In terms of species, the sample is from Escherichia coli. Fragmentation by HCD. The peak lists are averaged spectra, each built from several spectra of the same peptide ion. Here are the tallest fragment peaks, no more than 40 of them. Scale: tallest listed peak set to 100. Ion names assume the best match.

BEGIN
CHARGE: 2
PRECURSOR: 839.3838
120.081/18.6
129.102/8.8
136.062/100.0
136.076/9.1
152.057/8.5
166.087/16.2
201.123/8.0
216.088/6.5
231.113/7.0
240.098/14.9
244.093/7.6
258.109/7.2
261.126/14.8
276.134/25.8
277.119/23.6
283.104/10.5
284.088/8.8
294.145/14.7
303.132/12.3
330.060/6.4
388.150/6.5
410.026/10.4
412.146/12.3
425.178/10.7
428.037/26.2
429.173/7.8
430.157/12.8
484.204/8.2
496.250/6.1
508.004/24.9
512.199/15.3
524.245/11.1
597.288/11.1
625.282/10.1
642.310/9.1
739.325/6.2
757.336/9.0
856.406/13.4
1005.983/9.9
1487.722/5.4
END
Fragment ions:
y_2-H2O	276.134
y_2-NH3	277.119
Imm-F	120.081
y_1	166.087
b_5-NH3	512.199
y_2	294.145
b_8	856.406
int(EGNE)	430.157
b_6-NH3	625.282
b_6	642.310
b_7	757.336
int(GNEQ)	429.173
b_7-H2O	739.325
Potential peptides: {"LGEDNIN[+0.9840]VVEGNEQF": "85%", "anything else": "15%"}
PTMs: deamidation on N7
Share of listed intensity explained: 33%